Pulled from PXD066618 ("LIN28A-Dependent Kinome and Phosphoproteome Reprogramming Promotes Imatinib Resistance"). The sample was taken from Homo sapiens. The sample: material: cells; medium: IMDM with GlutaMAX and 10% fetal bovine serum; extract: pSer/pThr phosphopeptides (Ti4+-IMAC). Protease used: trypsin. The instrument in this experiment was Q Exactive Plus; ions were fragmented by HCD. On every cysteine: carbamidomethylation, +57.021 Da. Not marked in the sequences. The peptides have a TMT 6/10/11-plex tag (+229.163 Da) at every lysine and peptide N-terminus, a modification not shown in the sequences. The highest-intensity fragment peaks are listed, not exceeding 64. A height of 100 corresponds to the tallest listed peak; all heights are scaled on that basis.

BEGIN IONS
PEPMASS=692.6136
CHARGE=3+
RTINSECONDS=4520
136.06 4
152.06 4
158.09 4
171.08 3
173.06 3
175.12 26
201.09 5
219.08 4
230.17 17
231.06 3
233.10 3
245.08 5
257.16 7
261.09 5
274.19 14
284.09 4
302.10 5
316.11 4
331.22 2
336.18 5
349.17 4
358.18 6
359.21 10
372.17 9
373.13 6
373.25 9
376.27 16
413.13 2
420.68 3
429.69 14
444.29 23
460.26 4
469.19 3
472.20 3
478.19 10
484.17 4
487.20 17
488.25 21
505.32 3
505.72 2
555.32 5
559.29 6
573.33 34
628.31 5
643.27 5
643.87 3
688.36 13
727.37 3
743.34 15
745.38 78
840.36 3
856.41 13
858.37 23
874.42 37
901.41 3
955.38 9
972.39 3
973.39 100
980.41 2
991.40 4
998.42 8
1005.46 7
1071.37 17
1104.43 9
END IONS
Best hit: EEAS(ph)DDDMEGDEAVVR
Confidence in the match: 99%
Lower-ranked matches: none
PTMs: phosphorylation on S4
Calculated monoisotopic mass: 2074.8241 Da
Precursor error: -2.5 ppm
Explained intensity: 78%
Protein: U5 small nuclear ribonucleoprotein 200 kDa helicase (SNRNP200, O75643)
Location: 222-237
Species: Homo sapiens
Neutral mass: 2074.819 Da
Peak annotations: y1-NH3 = 158.09 | int GD = 173.06 | y1 = 175.12 | int EA = 201.09 | whole tag = 230.17 | int DD = 231.06 | int ME-CO = 233.10 | int DE = 245.08 | y2-NH3 = 257.16 | int ME = 261.09 | y2 = 274.19 | int EGD-H2O = 284.09 | int EGD = 302.10 | int DEA = 316.11 | a1 = 331.22 | b1 = 359.21 | int GDEA = 373.13 | y3 = 373.25 | y4 = 444.29 | a2 = 460.26 | b2 = 488.25 | y5-H2O = 555.32 | b3 = 559.29 | y5 = 573.33 | b4-H3PO4 = 628.31 | y6 = 688.36 | y7-H2O = 727.37 | b5-H3PO4 = 743.34 | y7 = 745.38 | y8-H2O = 856.41 | b6-H3PO4 = 858.37 | y8 = 874.42 | b7-H3PO4 = 973.39 | y9 = 1005.46 | b7 = 1071.37 | b8-H3PO4 = 1104.43